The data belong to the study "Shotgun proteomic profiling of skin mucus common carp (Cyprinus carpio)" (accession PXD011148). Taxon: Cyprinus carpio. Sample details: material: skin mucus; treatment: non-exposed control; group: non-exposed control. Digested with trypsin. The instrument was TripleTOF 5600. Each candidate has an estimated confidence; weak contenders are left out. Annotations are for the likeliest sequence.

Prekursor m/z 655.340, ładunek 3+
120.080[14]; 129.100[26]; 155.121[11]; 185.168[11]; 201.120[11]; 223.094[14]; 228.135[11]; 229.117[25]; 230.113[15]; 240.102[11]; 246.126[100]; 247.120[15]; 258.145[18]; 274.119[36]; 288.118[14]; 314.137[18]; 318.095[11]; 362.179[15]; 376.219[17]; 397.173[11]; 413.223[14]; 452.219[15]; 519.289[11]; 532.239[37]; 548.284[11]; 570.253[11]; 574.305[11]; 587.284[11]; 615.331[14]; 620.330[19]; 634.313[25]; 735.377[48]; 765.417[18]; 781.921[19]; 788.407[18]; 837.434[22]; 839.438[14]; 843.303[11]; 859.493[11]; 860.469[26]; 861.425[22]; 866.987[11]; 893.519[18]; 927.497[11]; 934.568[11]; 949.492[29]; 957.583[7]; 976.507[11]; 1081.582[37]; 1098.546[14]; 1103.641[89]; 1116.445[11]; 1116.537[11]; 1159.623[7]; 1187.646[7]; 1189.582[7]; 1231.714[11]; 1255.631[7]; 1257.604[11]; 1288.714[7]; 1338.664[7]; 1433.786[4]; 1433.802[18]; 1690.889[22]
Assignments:
376.22 → y3
765.42 → y6
893.52 → y7
1103.64 → y9
1231.71 → y10
1433.80 → y12
781.92 → y13^2+
1690.89 → y14
274.12 → b2
258.15 → y2-NH3
837.43 → y14-NH3^2+
246.13 → a2
120.08 → imm F
Assignment: C[Carbamidomethyl]LQETTQPLKEFLTQK
Probability correct: 99%
Theoretical neutral mass: 1963.0085 Da | Intensity explained: 35%